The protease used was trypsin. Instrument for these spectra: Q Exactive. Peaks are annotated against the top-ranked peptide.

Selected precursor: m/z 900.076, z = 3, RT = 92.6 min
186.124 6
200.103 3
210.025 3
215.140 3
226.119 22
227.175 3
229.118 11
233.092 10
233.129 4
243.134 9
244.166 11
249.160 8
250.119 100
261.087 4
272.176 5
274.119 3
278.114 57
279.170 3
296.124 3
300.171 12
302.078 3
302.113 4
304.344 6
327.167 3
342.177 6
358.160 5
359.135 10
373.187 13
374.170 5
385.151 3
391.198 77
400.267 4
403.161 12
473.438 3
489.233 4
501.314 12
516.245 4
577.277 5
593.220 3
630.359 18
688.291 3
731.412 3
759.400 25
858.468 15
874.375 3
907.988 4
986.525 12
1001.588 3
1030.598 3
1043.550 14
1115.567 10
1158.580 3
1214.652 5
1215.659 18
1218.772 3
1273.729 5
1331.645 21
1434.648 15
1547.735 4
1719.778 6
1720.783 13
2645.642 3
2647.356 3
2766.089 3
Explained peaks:
y2 +PK	244.166
y3 +R	400.267
y4 +T	501.314
y5 +E	630.359
y6 +E	759.400
y7 +V	858.468
y8 +Q	986.525
y9 +E	1115.567
y11 +SE	1331.645
y12 +C	1434.648
y13 +L	1547.735
y15 +GD	1719.778
b2 +NY	278.114
b3 +L	391.198
b4 +W	577.277
b2-NH3	261.087
b3-H2O	373.187
b3-NH3	374.170
a2	250.119
int. DL	229.118
int. LW-CO	272.176
int. DW-CO	274.119
int. LW	300.171
int. DW	302.113
int. VEE	358.160
int. DWG	359.135
int. WTD-H2O	385.151
int. WTD	403.161
int. LWTD	516.245
Assignment: NYLWTDWGDLCSEEQVEETRPK - confident, 99%
Modifications: none
Molecular formula: C118H172N30O41S
Calculated mass: 2697.2017 Da
Explained intensity: 72%